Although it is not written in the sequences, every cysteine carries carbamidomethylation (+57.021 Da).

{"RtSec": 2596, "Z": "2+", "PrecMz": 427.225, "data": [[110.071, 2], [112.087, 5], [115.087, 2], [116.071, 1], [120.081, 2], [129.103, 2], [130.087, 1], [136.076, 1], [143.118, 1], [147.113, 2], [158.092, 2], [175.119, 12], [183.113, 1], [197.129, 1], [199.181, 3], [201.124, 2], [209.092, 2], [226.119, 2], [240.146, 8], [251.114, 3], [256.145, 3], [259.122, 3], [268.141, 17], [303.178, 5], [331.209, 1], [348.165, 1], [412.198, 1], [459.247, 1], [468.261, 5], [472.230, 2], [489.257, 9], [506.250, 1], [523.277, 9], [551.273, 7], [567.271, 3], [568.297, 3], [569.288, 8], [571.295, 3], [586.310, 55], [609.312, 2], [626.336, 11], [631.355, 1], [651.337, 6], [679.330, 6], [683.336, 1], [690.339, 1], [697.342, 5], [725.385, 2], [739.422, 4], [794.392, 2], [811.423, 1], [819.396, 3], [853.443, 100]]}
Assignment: GLSHHFR
Reliability: medium, 80%
What each peak is: immonium H (110.071), immonium R-NH3 (112.087), immonium F (120.081), a2 (143.118), y1-NH3 (158.092), y1 (175.119), y3 (459.247), a6 (651.337), b6 (679.330), y5 (683.336), p (853.443)

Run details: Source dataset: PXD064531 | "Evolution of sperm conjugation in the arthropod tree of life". Conditions of this sample: organism: Cuerna striata; material: spermatostyles (pooled from several males); extract: SDS-PAGE gel slice, in-gel tryptic digest; fraction: gel slice 3. The enzyme used for digestion was trypsin. Instrument | Orbitrap Fusion Lumos.